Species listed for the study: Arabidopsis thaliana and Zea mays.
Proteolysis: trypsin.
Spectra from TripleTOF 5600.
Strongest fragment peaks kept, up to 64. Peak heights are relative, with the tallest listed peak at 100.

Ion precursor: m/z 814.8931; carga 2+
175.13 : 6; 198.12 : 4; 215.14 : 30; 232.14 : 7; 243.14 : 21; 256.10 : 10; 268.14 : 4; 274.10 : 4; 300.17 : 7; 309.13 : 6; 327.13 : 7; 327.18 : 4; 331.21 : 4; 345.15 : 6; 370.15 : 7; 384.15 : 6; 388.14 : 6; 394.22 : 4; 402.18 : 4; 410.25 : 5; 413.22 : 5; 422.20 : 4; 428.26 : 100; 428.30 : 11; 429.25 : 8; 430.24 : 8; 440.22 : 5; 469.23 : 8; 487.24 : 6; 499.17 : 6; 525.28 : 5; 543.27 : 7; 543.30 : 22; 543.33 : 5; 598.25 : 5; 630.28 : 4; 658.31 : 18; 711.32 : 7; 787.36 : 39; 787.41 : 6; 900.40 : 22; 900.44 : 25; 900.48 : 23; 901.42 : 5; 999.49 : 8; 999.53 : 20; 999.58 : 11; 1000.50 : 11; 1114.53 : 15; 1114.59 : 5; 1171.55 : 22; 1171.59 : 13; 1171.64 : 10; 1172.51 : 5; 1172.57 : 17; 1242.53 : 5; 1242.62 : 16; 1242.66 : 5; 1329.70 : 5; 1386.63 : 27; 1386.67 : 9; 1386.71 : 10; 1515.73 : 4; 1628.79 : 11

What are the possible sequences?
  IEGSAGDVLEDDPVGR | 0.99

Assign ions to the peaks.
232.14 -> y2, 331.21 -> y3, 428.26 -> y4, 543.30 -> y5, 658.31 -> y6, 787.36 -> y7, 900.44 -> y8, 999.53 -> y9, 1114.53 -> y10, 1171.55 -> y11, 1242.62 -> y12, 1386.63 -> y14, 1515.73 -> y15, 243.14 -> b2, 630.28 -> b7, 410.25 -> y4-H2O, 525.28 -> y5-H2O, 440.22 -> b5-H2O, 711.32 -> b8-H2O, 215.14 -> a2, 1628.79 -> parent, 256.10 -> internal EGS-H2O, 274.10 -> internal EGS, 345.15 -> internal EGSA

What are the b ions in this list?
b2 and b7.

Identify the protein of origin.
Putative glucuronosyltransferase (Os01g0926700_1, A0A3L6ECC5, Zea mays), residues 33 to 48 (not unique: other genes encoding it, 6).